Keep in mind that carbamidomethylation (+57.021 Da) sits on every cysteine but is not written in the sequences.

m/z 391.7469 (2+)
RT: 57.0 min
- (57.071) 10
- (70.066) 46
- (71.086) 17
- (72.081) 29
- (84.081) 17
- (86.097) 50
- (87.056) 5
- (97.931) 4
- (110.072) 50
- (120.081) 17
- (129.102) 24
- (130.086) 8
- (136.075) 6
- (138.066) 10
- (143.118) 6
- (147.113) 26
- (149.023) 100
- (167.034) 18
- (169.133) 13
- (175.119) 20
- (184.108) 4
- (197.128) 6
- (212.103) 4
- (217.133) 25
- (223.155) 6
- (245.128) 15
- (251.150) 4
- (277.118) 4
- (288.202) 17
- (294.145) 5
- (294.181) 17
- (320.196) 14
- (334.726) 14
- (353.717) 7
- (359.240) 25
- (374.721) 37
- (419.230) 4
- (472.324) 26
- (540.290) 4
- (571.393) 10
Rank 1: NPVLAIR, confident
PTMs: none
Elemental formula: C35H63N11O9
Precursor error: -2.3 ppm
Share of listed intensity explained: 35%
Source protein: Replication protein A subunit (NEMVEDRAFT_v1g171280, A7SJL0)
Position in protein: 384-390
Measured neutral mass: 781.479 Da
Order taken from the database: none
Annotation:
175.119: y(1)
288.202: y(2)
359.240: y(3)
472.324: y(4)
571.393: y(5)
334.726: y(6)++
212.103: b(2)
294.145: b(3)-NH3
87.056: a(1)
184.108: a(2)
70.066: immonium P
72.081: immonium V
86.097: immonium L/I

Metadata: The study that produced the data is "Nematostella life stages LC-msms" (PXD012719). Sample: Nematostella vectensis. Protease used: trypsin. Note that the data were acquired on Q Exactive with HCD fragmentation.